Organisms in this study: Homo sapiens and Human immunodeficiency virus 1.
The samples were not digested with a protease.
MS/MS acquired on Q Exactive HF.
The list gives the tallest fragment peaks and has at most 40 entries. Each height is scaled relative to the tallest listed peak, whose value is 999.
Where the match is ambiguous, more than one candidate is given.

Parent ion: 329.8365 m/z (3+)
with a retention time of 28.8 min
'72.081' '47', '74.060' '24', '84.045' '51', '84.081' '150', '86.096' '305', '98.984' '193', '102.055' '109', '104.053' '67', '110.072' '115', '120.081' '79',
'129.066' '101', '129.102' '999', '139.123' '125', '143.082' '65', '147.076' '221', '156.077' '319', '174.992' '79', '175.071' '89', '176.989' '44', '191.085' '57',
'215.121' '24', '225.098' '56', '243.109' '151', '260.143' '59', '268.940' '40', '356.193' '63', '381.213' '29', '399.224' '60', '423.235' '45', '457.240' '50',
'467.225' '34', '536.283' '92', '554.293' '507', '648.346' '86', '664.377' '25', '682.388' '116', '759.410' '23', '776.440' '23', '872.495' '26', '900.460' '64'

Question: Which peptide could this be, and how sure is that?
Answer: SSMKPTLSH (confidence 0.99)

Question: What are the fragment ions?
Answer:
  156.08 y1+
  243.11 y2+
  356.19 y3+
  457.24 y4+
  554.29 y5+
  682.39 y6+
  900.46 y8+
  175.07 b2+
  225.10 y2-H2O+
  536.28 y5-H2O+
  664.38 y6-H2O+
  147.08 a2+
  260.14 int. MK
  399.22 int. PTLS
  74.06 imm(T)
  84.08 imm(K-NH3)
  86.10 imm(L/I)
  104.05 imm(M)
  110.07 imm(H)

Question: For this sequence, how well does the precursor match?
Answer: Theoretical m/z 329.8358; mass error +2.2 ppm.

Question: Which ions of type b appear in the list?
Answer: b2.

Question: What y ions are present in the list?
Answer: y1, y2, y3, y4, y5, y6 and y8.

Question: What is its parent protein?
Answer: Zinc finger MIZ domain-containing protein 1 (ZMIZ1, Q9ULJ6, Homo sapiens), residues 133 to 141.